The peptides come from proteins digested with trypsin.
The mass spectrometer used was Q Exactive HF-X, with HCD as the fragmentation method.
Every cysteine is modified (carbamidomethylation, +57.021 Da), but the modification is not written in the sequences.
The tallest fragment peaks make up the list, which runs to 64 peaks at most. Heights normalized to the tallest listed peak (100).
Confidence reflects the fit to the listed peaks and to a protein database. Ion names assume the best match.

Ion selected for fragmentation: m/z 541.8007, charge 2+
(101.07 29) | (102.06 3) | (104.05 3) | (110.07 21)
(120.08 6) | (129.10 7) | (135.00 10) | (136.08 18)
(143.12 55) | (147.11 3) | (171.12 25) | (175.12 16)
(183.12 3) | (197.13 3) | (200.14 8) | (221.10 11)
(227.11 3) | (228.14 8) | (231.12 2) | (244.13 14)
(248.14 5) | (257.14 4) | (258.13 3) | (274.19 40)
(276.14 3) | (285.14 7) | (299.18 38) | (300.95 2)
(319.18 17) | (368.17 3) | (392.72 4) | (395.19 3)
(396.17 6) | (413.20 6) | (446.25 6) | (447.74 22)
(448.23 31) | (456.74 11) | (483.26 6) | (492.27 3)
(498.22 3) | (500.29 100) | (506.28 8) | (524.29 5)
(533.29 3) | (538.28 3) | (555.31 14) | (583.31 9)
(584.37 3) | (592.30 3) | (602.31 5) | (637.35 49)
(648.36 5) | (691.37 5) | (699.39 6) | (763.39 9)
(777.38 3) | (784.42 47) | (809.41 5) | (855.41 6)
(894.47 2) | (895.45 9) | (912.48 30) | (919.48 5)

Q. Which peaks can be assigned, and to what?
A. y(1) +R = 175.12; y(2) +V = 274.19; y(4) +PE = 500.29; y(5) +H = 637.35; y(5)++ = 319.18; y(6) +F = 784.42; y(6)++ = 392.72; y(7) +Q = 912.48; y(7)++ = 456.74; y(8)++ +V = 506.28; b(2) +AV = 171.12; b(3) +Q = 299.18; b(4) +F = 446.25; b(5) +H = 583.31; b(7) +PE = 809.41; y(4)-NH3 = 483.26; y(7)-H2O = 894.47; y(7)-NH3 = 895.45; y(7)-H2O++ = 447.74; y(7)-NH3++ = 448.23; a(2) = 143.12; a(5) = 555.31; precursor-NH3++ = 533.29; internal VQ-CO = 200.14; internal PE = 227.11; internal VQ = 228.14; internal QF-CO = 248.14; internal QF = 276.14; internal FH = 285.14; internal QFH = 413.20; immonium Q = 101.07; immonium E = 102.06; immonium H = 110.07; immonium F = 120.08

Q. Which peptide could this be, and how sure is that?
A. AVQFHPEVR
Est. probability: 0.99

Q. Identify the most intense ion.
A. Peak at m/z 500.29, assigned y(4): the last 4 residues (PEVR), charge 1+.

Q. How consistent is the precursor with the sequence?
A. The expected m/z is 541.7907, making the error +18.4 ppm.

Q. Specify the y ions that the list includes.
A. y1, y2, y4, y5, y6, y7 and y8.